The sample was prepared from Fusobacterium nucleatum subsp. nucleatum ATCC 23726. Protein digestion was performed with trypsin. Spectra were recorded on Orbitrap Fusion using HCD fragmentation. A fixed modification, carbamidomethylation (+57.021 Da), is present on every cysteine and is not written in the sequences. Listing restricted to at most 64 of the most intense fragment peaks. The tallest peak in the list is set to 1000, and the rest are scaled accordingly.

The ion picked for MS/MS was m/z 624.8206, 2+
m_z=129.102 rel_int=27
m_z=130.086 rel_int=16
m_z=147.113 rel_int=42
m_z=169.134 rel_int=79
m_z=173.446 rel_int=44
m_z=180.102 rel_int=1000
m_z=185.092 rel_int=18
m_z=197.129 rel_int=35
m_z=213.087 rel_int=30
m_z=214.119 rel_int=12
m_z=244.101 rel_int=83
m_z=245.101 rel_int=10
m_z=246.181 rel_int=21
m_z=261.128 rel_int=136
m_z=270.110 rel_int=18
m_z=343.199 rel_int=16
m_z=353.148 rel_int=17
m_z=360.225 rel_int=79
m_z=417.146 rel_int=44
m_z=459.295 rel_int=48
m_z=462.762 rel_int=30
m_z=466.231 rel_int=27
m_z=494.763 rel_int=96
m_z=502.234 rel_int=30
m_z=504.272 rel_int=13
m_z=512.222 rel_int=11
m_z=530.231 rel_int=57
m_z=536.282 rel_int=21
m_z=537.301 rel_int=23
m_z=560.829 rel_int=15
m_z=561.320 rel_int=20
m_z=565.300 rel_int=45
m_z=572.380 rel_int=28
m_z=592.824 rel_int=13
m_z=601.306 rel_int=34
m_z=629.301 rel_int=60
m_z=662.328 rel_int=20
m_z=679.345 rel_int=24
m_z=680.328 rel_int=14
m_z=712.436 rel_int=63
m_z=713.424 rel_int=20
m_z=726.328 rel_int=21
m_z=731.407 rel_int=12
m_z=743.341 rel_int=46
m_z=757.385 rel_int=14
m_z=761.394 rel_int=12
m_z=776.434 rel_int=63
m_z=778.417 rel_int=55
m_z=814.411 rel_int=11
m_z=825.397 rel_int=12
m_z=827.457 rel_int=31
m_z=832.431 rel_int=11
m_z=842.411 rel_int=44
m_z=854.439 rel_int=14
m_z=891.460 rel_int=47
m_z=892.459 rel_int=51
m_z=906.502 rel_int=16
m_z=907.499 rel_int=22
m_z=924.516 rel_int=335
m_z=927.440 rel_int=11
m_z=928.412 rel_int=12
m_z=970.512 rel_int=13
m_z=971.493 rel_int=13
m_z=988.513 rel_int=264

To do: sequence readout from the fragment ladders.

Neutral mass 1247.627 Da (precursor m/z 624.8206, 2+).

With water plus a proton (19.018) as the starting point, the y ladder from the C-terminus reads:
y1 147.113: +128.095 = K
y2 246.181: +99.068 = V
y3 360.225: +114.044 = N
y4 459.295: +99.070 = V
y5 572.380: +113.085 = L/I
y7 776.434: +204.054 = possibly G + M(+15.99) (order not shown)
y8 891.460: +115.026 = D
y9 988.513: +97.053 = P
Whole peptide (MH+) minus the last y ion: 260.12 = possibly L/I + M(+15.99), or P + Y (order not shown)

Starting from a proton (1.007), the b series reads from the N-terminus:
b2 261.128: +260.121 = possibly L/I + M(+15.99), or P + Y (order not shown)
b? 530.231: +269.103 = an unresolved gap

b 530.231 plus y 776.434 differs from the neutral mass plus two protons by 57.02 = G
b 530.231 plus y 572.380 differs from the neutral mass plus two protons by 147.03 = M(+15.99)

Reading, N- to C-terminus: <gap 260.121>PDGM(+15.99)LVNVK (unresolved stretches are given as masses). Each L may be isoleucine.

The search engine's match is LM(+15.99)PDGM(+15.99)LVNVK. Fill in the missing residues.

LM(+15.99) accounts for the 260.121 gap (calc. 260.119).
Whole peptide: calculated 1247.625 Da, measured 1247.627.

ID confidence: 99%
Annotation:
| m/z | ion |
|---|---|
| 129.102 | y1-H2O |
| 130.086 | y1-NH3 |
| 147.113 | y1 |
| 197.129 | b2-CH4SO |
| 246.181 | y2 |
| 261.128 | b2 |
| 270.110 | int. PDG |
| 343.199 | y3-NH3 |
| 360.225 | y3 |
| 417.146 | int. M(+15.99)PDG |
| 459.295 | y4 |
| 462.762 | y9-CH4SO++ |
| 466.231 | b5-CH4SO |
| 494.763 | y9++ |
| 502.234 | a5 |
| 512.222 | b5-H2O |
| 530.231 | b5 |
| 572.380 | y5 |
| 592.824 | parent-CH4SO++ |
| 629.301 | int. PDGM(+15.99)LV |
| 712.436 | y7-CH4SO |
| 776.434 | y7 |
| 891.460 | y8 |
| 892.459 | y8 isotope |
| 924.516 | y9-CH4SO |
| 970.512 | y9-H2O |
| 971.493 | y9-NH3 |
| 988.513 | y9 |